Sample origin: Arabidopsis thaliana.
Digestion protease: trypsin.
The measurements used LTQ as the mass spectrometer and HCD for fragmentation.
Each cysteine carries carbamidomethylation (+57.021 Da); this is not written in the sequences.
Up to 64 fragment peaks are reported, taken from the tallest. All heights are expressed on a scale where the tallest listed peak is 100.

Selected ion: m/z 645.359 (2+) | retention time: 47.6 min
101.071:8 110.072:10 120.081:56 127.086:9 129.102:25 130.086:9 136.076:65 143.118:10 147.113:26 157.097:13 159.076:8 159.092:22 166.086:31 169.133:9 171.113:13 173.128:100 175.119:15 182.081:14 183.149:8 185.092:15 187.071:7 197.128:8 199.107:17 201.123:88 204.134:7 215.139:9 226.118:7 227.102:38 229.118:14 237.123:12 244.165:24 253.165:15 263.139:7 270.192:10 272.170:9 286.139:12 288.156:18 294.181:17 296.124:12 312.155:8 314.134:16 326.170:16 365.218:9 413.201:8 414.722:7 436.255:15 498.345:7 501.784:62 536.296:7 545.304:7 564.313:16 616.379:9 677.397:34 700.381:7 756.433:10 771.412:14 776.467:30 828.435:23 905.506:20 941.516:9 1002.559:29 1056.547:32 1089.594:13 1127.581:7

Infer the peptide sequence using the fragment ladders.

The precursor ion (m/z 645.359, charge 2+) has a neutral mass of 1288.703 Da.

We read the y series from the C-terminus, starting from water plus a proton (19.018):
y1 147.113: +128.095 = K
y2 294.181: +147.068 = F
y3 365.218: +71.037 = A
y4 436.255: +71.037 = A
y5 564.313: +128.058 = Q
y6 677.397: +113.084 = L/I
y7 776.467: +99.070 = V
y8 905.506: +129.039 = E
y9 1002.559: +97.053 = P
y10 1089.594: +87.035 = S
Taking the last y ion from MH+ leaves 200.12 = a gap that could be L/I + S, or T + V

b ladder from the N-terminus, baseline proton = 1.007:
b2 201.123: +200.116 = a gap that could be L/I + S, or T + V
b3 288.156: +87.033 = S

So far the sequence reads [gap 200.116]SPEVLQAAFK, with masses in place of the unread parts. Leu and Ile weigh the same, so both are written L.

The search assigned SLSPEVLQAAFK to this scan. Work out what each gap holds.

SL accounts for the 200.116 gap (calc. 200.116).
Total: 1288.703 Da calculated, 1288.703 Da from the precursor.

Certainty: secure, 99%
Ion assignments: Imm-Q 101.071, Imm-F 120.081, y1-H2O 129.102, y1-NH3 130.086, y1 147.113, int. SP-CO 157.097, a2 173.128, int. SP 185.092, int. PE-CO 199.107, b2 201.123, int. PE 227.102, int. EV 229.118, b3 288.156, y2 294.181, int. SPE-H2O 296.124, int. SPE 314.134, int. PEV 326.170, y3 365.218, int. SPEV 413.201, y4 436.255, y9^2+ 501.784, y10-H2O^2+ 536.296, y10^2+ 545.304, y5 564.313, y6 677.397, y7 776.467, y8 905.506, y9 1002.559, y10 1089.594